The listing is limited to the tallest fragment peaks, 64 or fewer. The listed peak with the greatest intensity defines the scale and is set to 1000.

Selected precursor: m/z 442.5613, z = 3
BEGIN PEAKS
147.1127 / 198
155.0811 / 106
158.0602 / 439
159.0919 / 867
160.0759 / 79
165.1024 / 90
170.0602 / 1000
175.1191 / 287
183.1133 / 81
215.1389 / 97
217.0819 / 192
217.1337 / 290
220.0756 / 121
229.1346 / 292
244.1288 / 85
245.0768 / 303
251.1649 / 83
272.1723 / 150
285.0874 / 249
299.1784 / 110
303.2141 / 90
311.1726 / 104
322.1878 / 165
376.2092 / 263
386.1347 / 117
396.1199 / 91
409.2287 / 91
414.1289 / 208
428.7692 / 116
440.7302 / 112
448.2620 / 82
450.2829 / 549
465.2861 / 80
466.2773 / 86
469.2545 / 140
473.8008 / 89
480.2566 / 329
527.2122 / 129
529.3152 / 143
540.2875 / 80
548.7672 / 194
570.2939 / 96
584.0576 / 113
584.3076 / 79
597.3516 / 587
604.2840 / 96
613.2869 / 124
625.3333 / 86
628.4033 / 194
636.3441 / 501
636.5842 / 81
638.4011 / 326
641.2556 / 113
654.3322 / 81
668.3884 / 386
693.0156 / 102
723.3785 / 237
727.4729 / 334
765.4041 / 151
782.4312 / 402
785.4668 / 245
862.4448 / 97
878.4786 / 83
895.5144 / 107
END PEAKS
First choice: WDELNAFFRK
P(correct): 99%
Other candidates: -
Formula: C63H88N16O16
Monoisotopic mass: 1324.6564 Da
Precursor error: +4.3 ppm
Cleavages seen: 8 of 9
Measured neutral mass: 1324.662 Da
Residues the ladder does not order: D2-E3
Fragment annotation: y1 147.1127 | immonium W 159.0919 | y3-NH3++ 217.1337 | y4++ 299.1784 | y2 303.2141 | y7++ 448.2620 | y3 450.2829 | y9++ 570.2939 | y4 597.3516 | b5-NH3 641.2556 | y5 668.3884 | y6-NH3 765.4041 | y6 782.4312 | y7 895.5144

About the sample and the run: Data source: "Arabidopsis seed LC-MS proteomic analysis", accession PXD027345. Species: Arabidopsis thaliana. Digestion was done with trypsin. The instrument was Q Exactive HF, and the fragmentation method was HCD.